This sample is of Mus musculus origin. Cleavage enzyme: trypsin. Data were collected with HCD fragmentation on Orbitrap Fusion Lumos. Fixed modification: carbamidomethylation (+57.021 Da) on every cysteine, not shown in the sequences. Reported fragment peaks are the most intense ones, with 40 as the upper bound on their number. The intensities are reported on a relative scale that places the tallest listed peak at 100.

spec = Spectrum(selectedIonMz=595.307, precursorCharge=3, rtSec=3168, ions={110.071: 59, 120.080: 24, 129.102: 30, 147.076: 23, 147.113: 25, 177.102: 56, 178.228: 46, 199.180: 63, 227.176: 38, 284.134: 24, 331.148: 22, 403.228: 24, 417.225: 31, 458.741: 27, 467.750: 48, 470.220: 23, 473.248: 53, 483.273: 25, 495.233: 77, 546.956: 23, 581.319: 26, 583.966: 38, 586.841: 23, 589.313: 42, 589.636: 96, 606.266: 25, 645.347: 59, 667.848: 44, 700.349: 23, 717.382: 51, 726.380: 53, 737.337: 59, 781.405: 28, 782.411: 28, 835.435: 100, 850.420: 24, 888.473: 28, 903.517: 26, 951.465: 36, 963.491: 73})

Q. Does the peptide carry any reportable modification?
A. None to report.

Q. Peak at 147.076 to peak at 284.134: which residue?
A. Spacing 137.058 -> histidine (H), residue mass 137.059.

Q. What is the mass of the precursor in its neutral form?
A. M = (m/z − 1.00728) × 3 = 1782.899 Da.

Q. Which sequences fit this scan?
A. GFQHLLHTLNQPNHQ (0.99)

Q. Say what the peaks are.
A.
imm(H): 110.071
imm(F): 120.080
y1: 147.076
a2: 177.102
int. LL-CO: 199.180
int. LL: 227.176
y2: 284.134
b7²⁺: 417.225
b8-H2O²⁺: 458.741
b8²⁺: 467.750
b4: 470.220
y4: 495.233
b10²⁺: 581.319
prec-NH3³⁺: 589.636
y5-NH3: 606.266
b11²⁺: 645.347
y12-H2O²⁺: 717.382
y12²⁺: 726.380
y6: 737.337
y13-H2O²⁺: 781.405
y7: 850.420
y8: 951.465

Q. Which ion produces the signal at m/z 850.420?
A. The ion observed at m/z 850.420 is y7. It represents the last 7 residues (LNQPNHQ), charge 1+.